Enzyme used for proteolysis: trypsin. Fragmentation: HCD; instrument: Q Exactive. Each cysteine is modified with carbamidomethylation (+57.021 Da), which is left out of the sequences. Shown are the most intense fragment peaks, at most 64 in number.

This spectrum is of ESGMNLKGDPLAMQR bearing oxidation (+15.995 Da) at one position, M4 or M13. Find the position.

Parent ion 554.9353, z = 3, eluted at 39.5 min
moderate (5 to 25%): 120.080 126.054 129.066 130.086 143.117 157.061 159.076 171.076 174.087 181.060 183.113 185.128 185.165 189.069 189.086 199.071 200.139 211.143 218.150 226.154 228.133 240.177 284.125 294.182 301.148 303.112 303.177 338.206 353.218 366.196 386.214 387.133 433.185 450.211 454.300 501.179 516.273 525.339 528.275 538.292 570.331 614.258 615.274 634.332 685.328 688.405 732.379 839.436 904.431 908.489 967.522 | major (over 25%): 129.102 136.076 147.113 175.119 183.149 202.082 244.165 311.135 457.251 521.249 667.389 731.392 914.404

Supporting ion data: y4+ at 521.249, y5+ at 634.332 and y6+ at 731.392. Fit: M13, not M4. The modification lies on M13, hence ESGMNLKGDPLAM[+15.9949]QR.

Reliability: 99%
Fragment assignments:
* 457.251 = y4-CH4SO+
* 521.249 = y4+
* 667.389 = y6-CH4SO+
* 914.404 = b9-H2O+
* 175.119 = y1+
* 731.392 = y6+
* 634.332 = y5+
* 614.258 = b6-H2O+
* 386.214 = y3-CH4SO+
* 450.211 = y3+
* 570.331 = y5-CH4SO+
* 199.071 = b2-H2O+
* 189.086 = a2+
* 301.148 = KGD internal
* 839.436 = y8-CH4SO+
* 303.177 = y2+
* 501.179 = b5-H2O+
* 516.273 = y9++
* 303.112 = GMN internal
* 366.196 = y6++
* 433.185 = y3-NH3+
* 387.133 = b4-H2O+